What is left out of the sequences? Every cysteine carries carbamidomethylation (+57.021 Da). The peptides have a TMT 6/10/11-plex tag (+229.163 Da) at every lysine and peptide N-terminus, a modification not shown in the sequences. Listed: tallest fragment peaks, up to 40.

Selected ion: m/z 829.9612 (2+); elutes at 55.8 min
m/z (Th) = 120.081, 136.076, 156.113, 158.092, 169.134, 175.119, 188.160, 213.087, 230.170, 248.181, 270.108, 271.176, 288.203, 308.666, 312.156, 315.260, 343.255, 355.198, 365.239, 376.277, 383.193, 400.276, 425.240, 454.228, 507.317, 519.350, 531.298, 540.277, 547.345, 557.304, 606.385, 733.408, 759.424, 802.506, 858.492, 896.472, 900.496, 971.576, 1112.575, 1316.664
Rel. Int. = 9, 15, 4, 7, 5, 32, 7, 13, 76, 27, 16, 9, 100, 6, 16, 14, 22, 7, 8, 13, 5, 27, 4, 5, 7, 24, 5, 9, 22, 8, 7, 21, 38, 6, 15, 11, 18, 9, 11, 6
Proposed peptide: LGFPDVIMPGDIR, probability 99%
Theoretical neutral mass: 1657.9065 Da | Intensity explained: 77% | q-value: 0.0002
Ions assigned: 120.08 -> F immonium, 158.09 -> y1-NH3, 175.12 -> y1, 213.09 -> internal PD, 230.17 -> intact tag, 270.11 -> internal PGD, 271.18 -> y2-NH3, 288.20 -> y2, 312.16 -> internal PDV, 315.26 -> a1, 343.26 -> b1, 383.19 -> internal PGDI, 400.28 -> b2, 425.24 -> internal PDVI, 519.35 -> a3, 540.28 -> y5-NH3, 547.35 -> b3, 557.30 -> y5, 759.42 -> b5, 858.49 -> b6, 900.50 -> y8, 971.58 -> b7, 1112.58 -> y10, 1316.66 -> y12

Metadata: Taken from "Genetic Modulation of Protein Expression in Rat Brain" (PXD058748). Sample origin: Rattus norvegicus. Sample details: material: whole brain. The protease here was trypsin. Run on Orbitrap Fusion, fragmented with HCD.